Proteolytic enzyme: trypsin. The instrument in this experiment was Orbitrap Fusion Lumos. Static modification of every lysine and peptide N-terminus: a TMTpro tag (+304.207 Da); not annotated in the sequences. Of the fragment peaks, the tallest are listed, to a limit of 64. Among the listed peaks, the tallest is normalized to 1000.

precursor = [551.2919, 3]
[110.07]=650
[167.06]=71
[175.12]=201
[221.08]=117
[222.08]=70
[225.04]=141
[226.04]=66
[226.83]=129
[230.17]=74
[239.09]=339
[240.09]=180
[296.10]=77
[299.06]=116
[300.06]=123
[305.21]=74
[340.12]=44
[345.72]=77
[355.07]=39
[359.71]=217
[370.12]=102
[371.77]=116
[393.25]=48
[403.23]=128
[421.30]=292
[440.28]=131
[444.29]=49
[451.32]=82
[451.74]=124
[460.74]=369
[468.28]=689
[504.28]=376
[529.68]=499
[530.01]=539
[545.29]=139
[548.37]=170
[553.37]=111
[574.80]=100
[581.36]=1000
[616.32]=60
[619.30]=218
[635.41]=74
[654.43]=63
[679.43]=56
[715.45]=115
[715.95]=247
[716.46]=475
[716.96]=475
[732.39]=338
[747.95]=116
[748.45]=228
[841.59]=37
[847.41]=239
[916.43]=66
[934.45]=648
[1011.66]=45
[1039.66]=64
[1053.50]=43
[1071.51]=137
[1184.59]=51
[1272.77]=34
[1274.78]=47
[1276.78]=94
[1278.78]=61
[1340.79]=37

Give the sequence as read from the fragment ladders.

The precursor appears at m/z 551.2919 with charge 3+; its neutral mass is 1650.854 Da.

Take water plus a proton (19.018) as the start and read the y series from the C-terminus:
y1 175.12: +156.10 = R
y3 403.23: +228.11 = a gap, perhaps D + L/I, or E + V, or M + P
y4 504.28: +101.05 = T
y5 619.30: +115.02 = D
y6 732.39: +113.09 = L/I
y7 847.41: +115.02 = D
y8 934.45: +87.04 = S
y9 1071.51: +137.06 = H
y10 1184.59: +113.08 = L/I
What is left from the last y ion to MH+: 467.27 = Y with the terminal +304.21

Stepping through the b ions from the N-terminus, beginning from a proton (1.007):
b1 468.28: +467.27 = Y with the terminal +304.21
b2 581.36: +113.08 = L/I

The steps fix YLHSDLDT{228.11}R, where a mass stands for residues that they leave open. L stands for leucine or isoleucine, which have the same mass.

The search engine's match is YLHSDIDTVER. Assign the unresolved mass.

228.11 Da is VE, whose residues add up to 228.111.
Peptide mass: 1650.854 Da (calculated).

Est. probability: 99%
Explained peaks:
- H immonium, 110.07
- y1, 175.12
- cleaved tag, 305.21
- internal HSD, 340.12
- b3^2+, 359.71
- y3, 403.23
- a1, 440.28
- b5-H2O^2+, 451.74
- b5^2+, 460.74
- b1, 468.28
- y4, 504.28
- precursor-H2O^3+, 545.29
- a2, 553.37
- b7^2+, 574.80
- b2, 581.36
- b8-H2O^2+, 616.32
- y5, 619.30
- y6, 732.39
- y7, 847.41
- y8-H2O, 916.43
- y8, 934.45
- y9-H2O, 1053.50
- y9, 1071.51
- y10, 1184.59